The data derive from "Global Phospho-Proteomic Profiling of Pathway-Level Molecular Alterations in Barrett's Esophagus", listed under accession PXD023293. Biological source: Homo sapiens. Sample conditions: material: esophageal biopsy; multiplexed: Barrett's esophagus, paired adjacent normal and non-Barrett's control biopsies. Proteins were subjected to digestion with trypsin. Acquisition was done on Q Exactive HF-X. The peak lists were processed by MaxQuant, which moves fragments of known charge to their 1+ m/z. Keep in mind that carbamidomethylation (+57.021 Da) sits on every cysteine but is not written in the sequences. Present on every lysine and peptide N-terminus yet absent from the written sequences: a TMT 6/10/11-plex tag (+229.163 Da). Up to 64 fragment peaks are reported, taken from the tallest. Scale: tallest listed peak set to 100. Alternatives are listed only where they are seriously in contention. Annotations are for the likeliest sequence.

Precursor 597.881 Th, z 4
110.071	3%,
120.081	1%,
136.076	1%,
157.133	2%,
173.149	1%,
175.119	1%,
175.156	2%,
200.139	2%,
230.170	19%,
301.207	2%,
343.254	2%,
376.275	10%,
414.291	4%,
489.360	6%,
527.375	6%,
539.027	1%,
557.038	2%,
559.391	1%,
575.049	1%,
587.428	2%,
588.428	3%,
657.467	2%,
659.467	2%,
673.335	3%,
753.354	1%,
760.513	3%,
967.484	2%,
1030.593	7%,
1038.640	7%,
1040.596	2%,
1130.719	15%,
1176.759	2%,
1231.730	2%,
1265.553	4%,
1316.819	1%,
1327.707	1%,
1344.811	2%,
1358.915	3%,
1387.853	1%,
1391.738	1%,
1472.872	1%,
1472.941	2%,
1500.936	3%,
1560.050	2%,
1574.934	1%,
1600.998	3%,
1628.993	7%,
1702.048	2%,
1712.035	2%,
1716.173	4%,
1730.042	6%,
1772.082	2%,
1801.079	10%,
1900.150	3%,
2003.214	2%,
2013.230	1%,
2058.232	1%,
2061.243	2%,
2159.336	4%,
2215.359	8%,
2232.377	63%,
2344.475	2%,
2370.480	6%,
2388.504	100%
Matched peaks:
* 376.275 = y1 +K
* 489.360 = y2 +L
* 588.428 = y3 +V
* 659.467 = y4 +A
* 760.513 = y5 +T
* 1358.915 = y8 +KLQ
* 587.428 = b1 +K
* 1030.593 = b5
* 1387.853 = b6 +K
* 1500.936 = b7 +L
* 1628.993 = b8 +Q
* 1730.042 = b9 +T
* 1801.079 = b10 +A
* 1900.150 = b11 +V
* 2013.230 = b12 +L
* 1712.035 = b9-H2O
* 1472.941 = a7
* 1600.998 = a8
* 1702.048 = a9
* 2388.504 = precursor
* 230.170 = intact tag
Rank 1: KAQEDKLQTAVLK, probability 0.99
PTMs: only the fixed ones
Elemental formula: C96[13C]16H194N22[15N]4O29
Calculated monoisotopic mass: 2387.4923 Da
Matched intensity: 52%
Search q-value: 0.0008
Neutral mass: 2387.495 Da
Order not fixed by the main ion series: A2-D5